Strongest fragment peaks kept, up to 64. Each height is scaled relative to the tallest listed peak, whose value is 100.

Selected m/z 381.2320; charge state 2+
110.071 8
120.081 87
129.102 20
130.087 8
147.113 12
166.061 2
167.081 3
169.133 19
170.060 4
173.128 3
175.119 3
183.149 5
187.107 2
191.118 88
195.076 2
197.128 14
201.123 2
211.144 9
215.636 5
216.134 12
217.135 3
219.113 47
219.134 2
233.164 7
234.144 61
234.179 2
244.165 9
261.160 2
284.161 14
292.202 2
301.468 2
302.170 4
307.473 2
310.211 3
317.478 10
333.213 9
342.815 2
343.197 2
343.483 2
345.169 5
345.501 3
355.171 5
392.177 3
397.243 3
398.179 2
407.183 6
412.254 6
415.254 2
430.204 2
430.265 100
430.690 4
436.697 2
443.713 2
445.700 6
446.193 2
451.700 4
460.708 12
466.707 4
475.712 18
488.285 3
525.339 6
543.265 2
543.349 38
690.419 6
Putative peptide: AFIPVSK (confidence 0.99)
Molecular formula: C37H60N8O9
Share of listed intensity explained: 79%
Backbone bonds with an ion: 6 of 6
From protein: S1 RNA-binding domain-containing protein (GXM18_13960, A0ABX6J8S1)
Protein positions: 67-73
Taxon: Blautia producta
Measured neutral mass: 760.449 Da
Order not fixed by the main ion series: none
Assignments:
- F immonium, 120.081
- y1-H2O, 129.102
- y1-NH3, 130.087
- y1, 147.113
- internal-PV-CO, 169.133
- internal-IP-CO, 183.149
- internal-VS, 187.107
- a2, 191.118
- internal-PV, 197.128
- internal-IP, 211.144
- y4++, 215.636
- y2-H2O, 216.134
- b2, 219.113
- internal-FI-CO, 233.164
- y2, 234.144
- internal-FI, 261.160
- internal-PVS, 284.161
- internal-IPV, 310.211
- y3, 333.213
- internal-IPVS, 397.243
- y4-H2O, 412.254
- y4, 430.265
- y5-H2O, 525.339
- y5, 543.349
- y6, 690.419

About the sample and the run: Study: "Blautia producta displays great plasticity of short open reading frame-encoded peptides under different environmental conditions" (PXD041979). Material from Blautia producta ATCC 27340 = DSM 2950 was analysed. Recorded for this sample: strain: DSM 2950; genome: CP039126; material: cells; time: exponential phase; medium: YCFA; extract: low-molecular-weight fraction, basic depletion (ACN/TEAB). Peptides were produced with trypsin as the protease. Spectra were acquired by HCD fragmentation.